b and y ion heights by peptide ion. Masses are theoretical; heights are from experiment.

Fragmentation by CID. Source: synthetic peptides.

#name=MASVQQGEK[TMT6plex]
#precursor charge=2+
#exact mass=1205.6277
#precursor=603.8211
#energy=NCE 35
mass/charge   Abundance         Ion
-----------------------------------
    203.085          30        b(2)
    290.117          50        b(3)
    345.703          20      y(4)^2
    376.276         640        y(1)
    389.185          90        b(4)
    409.732         250      y(5)^2
    459.266         130      y(6)^2
    502.782         450      y(7)^2
    505.318         270        y(2)
    517.244         180        b(5)
    538.301         140      y(8)^2
    562.340        1000        y(3)
    645.302         250        b(6)
    690.398         750        y(4)
    702.324          80        b(7)
    818.457         740        y(5)
    831.367         150        b(8)
    917.525          70        y(6)
   1004.557          50        y(7)
END

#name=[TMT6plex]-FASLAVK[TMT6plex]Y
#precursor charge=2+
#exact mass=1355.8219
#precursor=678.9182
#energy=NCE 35
mass/charge   Abundance         Ion
-----------------------------------
    377.239         460        b(1)
    448.276         330        b(2)
    535.308         380        b(3)
    539.339         560        y(2)
    588.381        1000      b(7)^2
    638.407         420        y(3)
    648.392         380        b(4)
    709.445         520        y(4)
    719.429         560        b(5)
    818.497         400        b(6)
    822.529         250        y(5)
    909.561         470        y(6)
    980.598         500        y(7)
END

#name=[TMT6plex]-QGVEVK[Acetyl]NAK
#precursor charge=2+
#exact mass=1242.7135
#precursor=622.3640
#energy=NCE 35
mass/charge   Abundance         Ion
-----------------------------------
    218.150         120        y(2)
    301.187          40      y(5)^2
    332.193         190        y(3)
    358.229         150        b(1)
    365.708          40      y(6)^2
    415.250         120        b(2)
    456.771         110      b(6)^2
    502.298         270        y(4)
    513.793         100      b(7)^2
    514.319         390        b(3)
    549.311         740      b(8)^2
    601.367        1000        y(5)
    643.361         960        b(4)
    730.409         120        y(6)
    742.430         990        b(5)
    829.478          40        y(7)
    886.499         280        y(8)
    912.535         810        b(6)
   1026.578         470        b(7)
   1097.615         390        b(8)
END

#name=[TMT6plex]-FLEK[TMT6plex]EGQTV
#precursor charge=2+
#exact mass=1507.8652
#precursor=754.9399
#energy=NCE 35
mass/charge   Abundance         Ion
-----------------------------------
    377.239         160        b(1)
    488.815         150      b(4)^2
    490.323         110        b(2)
    553.337         390      b(5)^2
    581.847         190      b(6)^2
    619.365         220        b(3)
    645.877        1000      b(7)^2
    696.400         370      b(8)^2
    890.514         230        y(6)
    976.623          40        b(4)
   1019.557         140        y(7)
   1105.666          30        b(5)
   1132.641         190        y(8)
   1162.687          30        b(6)
   1290.746          20        b(7)
END

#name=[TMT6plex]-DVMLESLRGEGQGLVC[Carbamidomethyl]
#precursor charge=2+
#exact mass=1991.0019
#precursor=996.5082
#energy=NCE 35
mass/charge   Abundance         Ion
-----------------------------------
    345.197         140        b(1)
    444.266         110        b(2)
    575.306         170        b(3)
    587.329          30      b(8)^2
    615.839          20      b(9)^2
    633.302          10        y(6)
    680.361         120     b(10)^2
    688.390         130        b(4)
    708.871          30     b(11)^2
    762.345          10        y(7)
    772.901         140     b(12)^2
    801.411         380     b(13)^2
    817.433         250        b(5)
    819.367          30        y(8)
    857.953         960     b(14)^2
    904.465          90        b(6)
    907.488        1000     b(15)^2
    975.468          90        y(9)
   1017.549          40        b(7)
   1088.552          50       y(10)
   1173.650          90        b(8)
   1175.584         270       y(11)
   1230.671          10        b(9)
   1304.626         150       y(12)
   1359.714         140       b(10)
   1416.735          40       b(11)
   1417.710         140       y(13)
   1544.794          50       b(12)
   1548.751         160       y(14)
   1601.815          30       b(13)
   1647.819         150       y(15)
   1714.900          50       b(14)
   1813.968          40       b(15)
END

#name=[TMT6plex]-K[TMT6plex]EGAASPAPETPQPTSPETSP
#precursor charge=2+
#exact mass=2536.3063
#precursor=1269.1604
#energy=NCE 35
mass/charge   Abundance         Ion
-----------------------------------
    530.246         100        y(5)
    587.428          80        b(1)
    617.278          20        y(6)
    698.895          30     b(10)^2
    716.471          70        b(2)
    718.325          10        y(7)
    749.419          60     b(11)^2
    773.492          50        b(3)
    815.378         280        y(8)
    844.529         130        b(4)
    861.975         250     b(13)^2
    910.501          10     b(14)^2
    915.566         290        b(5)
    943.437          30        y(9)
    961.025         150     b(15)^2
   1002.598         520        b(6)
   1004.541         350     b(16)^2
   1040.490         380       y(10)
   1053.068          20     b(17)^2
   1099.651          40        b(7)
   1117.589         270     b(18)^2
   1141.537         210       y(11)
   1168.113         310     b(19)^2
   1170.688        1000        b(8)
   1211.629         740     b(20)^2
   1367.633         410       y(13)
   1396.784         380       b(10)
   1438.670          30       y(14)
   1497.831         680       b(11)
   1535.722         250       y(15)
   1594.884          10       b(12)
   1622.754          90       y(16)
   1693.792          20       y(17)
   1722.943         660       b(13)
   1821.850          20       y(19)
   1921.043          90       b(15)
END

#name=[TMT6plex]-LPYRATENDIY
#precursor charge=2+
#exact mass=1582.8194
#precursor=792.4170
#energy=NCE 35
mass/charge   Abundance         Ion
-----------------------------------
    343.254          70        b(1)
    530.803          40      b(7)^2
    587.825          20      b(8)^2
    603.370          10        b(3)
    645.338        1000      b(9)^2
    653.278          20        y(5)
    701.880         260     b(10)^2
    759.471          10        b(4)
   1060.599          20        b(7)
   1241.580         200       y(10)
   1289.669          20        b(9)
END

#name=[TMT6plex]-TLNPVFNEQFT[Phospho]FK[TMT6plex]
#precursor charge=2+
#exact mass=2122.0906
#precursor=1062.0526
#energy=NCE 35
mass/charge   Abundance         Ion
-----------------------------------
    331.218          95        b(1)
    376.276         683        y(1)
    444.302         191        b(2)
    523.344        1000        y(2)
    554.768          32      y(6)^2
    558.345         841        b(3)
    611.789          64      y(7)^2
    655.398         143        b(4)
    685.323          64      y(8)^2
    704.358         111        y(3)
    734.857         191      y(9)^2
    754.466         683        b(5)
    783.384         254     y(10)^2
    840.405         159     y(11)^2
    851.427          79        y(4)
    896.947          79     y(12)^2
    901.534         572        b(6)
    979.485         111        y(5)
   1015.577         778        b(7)
   1108.528         111        y(6)
   1144.620         445        b(8)
   1222.571         206        y(7)
   1272.679         524        b(9)
   1369.639         159        y(8)
   1419.747         286       b(10)
   1468.708         635        y(9)
   1565.760         302       y(10)
   1600.761          48       b(11)
   1679.803          64       y(11)
   1747.829          95       b(12)
   1792.887          32       y(12)
END